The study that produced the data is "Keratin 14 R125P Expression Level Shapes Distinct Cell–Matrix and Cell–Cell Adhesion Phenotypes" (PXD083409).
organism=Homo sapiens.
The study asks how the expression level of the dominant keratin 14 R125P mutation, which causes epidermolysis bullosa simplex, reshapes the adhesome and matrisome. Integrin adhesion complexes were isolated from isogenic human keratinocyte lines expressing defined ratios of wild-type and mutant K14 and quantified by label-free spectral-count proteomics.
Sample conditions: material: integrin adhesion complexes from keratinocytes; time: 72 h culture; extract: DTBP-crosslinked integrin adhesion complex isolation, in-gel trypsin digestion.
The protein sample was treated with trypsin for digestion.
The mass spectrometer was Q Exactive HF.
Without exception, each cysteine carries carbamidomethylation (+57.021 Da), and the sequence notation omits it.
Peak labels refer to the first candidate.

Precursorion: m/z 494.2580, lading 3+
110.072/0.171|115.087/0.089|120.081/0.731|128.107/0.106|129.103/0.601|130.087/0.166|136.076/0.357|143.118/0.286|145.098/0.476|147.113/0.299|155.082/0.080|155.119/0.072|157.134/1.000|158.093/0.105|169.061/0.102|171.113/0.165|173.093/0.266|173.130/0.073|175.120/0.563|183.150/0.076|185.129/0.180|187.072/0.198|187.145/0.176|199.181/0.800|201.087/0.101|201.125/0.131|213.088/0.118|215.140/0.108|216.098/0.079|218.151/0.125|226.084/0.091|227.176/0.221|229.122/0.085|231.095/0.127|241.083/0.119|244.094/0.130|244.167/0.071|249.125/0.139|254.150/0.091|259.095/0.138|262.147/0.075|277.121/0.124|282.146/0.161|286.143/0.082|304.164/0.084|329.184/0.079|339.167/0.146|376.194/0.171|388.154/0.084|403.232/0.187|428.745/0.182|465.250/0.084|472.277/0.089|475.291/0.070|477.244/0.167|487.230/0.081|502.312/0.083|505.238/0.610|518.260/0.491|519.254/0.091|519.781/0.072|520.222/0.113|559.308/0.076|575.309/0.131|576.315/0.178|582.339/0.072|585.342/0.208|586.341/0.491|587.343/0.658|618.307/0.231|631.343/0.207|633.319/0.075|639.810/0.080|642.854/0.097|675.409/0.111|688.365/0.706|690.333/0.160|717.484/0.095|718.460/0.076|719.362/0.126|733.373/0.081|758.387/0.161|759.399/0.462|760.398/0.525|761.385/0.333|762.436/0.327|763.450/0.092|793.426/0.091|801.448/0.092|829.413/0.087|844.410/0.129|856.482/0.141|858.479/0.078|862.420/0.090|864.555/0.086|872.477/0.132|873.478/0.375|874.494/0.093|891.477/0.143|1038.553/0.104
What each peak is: imm(F) (120.081), y1-H2O (129.103), y1-NH3 (130.087), y1 (147.113), a2 (157.134), b2 (185.129), y2-NH3 (201.125), y2 (218.151), y3-H2O (329.184), y4 (475.291), y9++ (519.781), y11-H2O++ (639.810), y6 (675.409), y7 (762.436), y8-H2O (873.478), y8 (891.477), y9 (1038.553)
Top candidate: AIEEFESSLKEAK, firm, 99%
PTMs: none | Formula: C65H105N15O24 | Share of listed intensity explained: 23% | Bonds covered: 8 of 12 | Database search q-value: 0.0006 | Organism: Homo sapiens | Observed mass: 1479.752 Da | Stretches of unproven order: A1-I2, S8-L9, K10-E11